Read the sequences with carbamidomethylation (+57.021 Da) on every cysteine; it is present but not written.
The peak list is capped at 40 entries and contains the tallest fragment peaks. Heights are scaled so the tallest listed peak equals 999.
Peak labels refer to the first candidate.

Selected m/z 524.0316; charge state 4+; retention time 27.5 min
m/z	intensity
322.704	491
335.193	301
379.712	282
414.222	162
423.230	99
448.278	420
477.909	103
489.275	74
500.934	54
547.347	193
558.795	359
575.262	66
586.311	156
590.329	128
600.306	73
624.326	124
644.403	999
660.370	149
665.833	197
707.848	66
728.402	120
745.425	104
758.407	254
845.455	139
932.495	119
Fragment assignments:
mz,ion
335.19,y3
448.28,y4
547.35,y5
644.40,y6
322.70,y6++
489.28,y9++
728.40,b7
558.80,b10++
665.83,b12-H2O++
Possible peptides:
1. KVQSVGEKMEMTTPVITSK: fairly high, 90%
Calculated monoisotopic mass: 2092.0908 Da
Precursor mass error: +3.1 ppm
Bonds covered: 6 of 18
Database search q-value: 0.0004
Precursor neutral mass: 2092.097 Da

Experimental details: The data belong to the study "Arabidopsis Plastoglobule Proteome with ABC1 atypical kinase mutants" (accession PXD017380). Sample from Arabidopsis thaliana. Sample details: strain: Col-0; time: 2.5 weeks growth; medium: soil, 16 hour photoperiod. Enzyme: trypsin. Acquisition instrument: Q Exactive.